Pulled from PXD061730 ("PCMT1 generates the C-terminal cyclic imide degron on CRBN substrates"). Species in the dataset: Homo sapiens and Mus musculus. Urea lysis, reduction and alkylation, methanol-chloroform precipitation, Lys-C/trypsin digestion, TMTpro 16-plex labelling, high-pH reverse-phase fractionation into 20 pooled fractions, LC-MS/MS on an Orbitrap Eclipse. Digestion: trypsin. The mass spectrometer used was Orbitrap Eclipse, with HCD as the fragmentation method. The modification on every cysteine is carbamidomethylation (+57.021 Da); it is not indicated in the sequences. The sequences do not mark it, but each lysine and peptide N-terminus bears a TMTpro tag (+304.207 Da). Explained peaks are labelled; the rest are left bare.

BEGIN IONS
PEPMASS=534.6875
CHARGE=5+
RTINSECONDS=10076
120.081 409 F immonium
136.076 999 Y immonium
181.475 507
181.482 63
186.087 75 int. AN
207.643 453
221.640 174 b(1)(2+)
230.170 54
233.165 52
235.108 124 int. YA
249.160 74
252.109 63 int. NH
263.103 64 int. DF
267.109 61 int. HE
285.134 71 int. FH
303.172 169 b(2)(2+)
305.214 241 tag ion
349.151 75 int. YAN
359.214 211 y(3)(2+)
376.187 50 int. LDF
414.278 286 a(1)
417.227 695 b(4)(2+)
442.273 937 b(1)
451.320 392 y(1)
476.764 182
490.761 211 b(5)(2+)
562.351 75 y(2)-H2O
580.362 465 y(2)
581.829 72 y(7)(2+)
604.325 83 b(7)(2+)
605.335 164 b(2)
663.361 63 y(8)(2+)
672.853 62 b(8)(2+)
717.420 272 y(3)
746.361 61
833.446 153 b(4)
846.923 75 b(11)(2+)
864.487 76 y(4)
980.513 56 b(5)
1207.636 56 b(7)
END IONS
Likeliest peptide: HYLDFINHYANLFHEK (firm)
Mods: only the fixed ones | Elemental formula: C114[13C]14H183N27[15N]4O31 | Calculated mass: 2668.4047 Da | Mass error: -1.4 ppm | Bond coverage: 12 of 15 | Neutral mass: 2668.401 Da